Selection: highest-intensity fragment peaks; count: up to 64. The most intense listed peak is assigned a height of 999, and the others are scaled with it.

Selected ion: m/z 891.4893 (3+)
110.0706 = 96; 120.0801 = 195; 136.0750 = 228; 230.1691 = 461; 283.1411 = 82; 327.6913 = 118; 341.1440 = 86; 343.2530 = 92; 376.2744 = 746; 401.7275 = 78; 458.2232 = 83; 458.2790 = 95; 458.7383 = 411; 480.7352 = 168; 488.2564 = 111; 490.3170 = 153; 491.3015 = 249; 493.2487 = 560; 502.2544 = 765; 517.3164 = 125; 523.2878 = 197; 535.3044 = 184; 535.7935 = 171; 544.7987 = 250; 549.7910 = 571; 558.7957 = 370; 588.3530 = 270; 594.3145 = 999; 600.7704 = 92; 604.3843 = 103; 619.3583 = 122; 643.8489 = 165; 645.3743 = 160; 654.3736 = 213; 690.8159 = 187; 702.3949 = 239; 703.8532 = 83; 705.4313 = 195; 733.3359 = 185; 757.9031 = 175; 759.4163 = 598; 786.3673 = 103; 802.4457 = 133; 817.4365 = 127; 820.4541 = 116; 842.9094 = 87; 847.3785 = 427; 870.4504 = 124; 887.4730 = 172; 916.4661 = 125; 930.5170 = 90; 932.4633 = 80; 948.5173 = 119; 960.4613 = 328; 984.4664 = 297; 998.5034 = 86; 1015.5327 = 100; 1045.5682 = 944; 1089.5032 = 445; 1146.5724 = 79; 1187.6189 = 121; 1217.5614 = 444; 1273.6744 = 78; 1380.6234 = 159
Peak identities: y1 = 376.27, y2 = 491.30, y3 = 604.38, y4 = 705.43, y5 = 820.45, y7 = 948.52, y8 = 1045.57, y8^2+ = 523.29, y10 = 1273.67, b3 = 517.32, b4 = 654.37, b4^2+ = 327.69, b6 = 916.47, b6^2+ = 458.74, b7^2+ = 502.25, b8^2+ = 558.80, b9 = 1187.62, b9^2+ = 594.31, b10^2+ = 643.85, b12^2+ = 757.90, y5-H2O = 802.45, y5-H2O^2+ = 401.73, b7-H2O^2+ = 493.25, b8-H2O^2+ = 549.79, PGAD internal = 341.14, imm(H) = 110.07, imm(F) = 120.08, whole tag = 230.17
ID: [TMT6plex]-SVTHFDSLAVIDIPGADTLDK[TMT6plex], 0.99
Monoisotopic mass: 2671.4474 Da
Precursor mass error: -0.5 ppm
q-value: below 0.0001
Protein match: long-chain-fatty-acid--CoA ligase (ACSL4, A0ABI7XE63)
Neutral mass: 2671.446 Da
Residues the ladder does not order: S1-T3, F5-D6, G15-A16

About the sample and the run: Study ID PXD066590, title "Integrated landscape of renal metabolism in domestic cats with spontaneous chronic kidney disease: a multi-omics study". Sample: Felis catus. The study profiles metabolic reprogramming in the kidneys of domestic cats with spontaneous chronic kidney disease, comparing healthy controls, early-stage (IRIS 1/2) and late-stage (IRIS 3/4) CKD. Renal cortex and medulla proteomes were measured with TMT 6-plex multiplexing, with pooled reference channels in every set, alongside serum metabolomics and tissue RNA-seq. The sample: material: kidney cortex. Digestion was done with trypsin. Acquired on Orbitrap Fusion Lumos.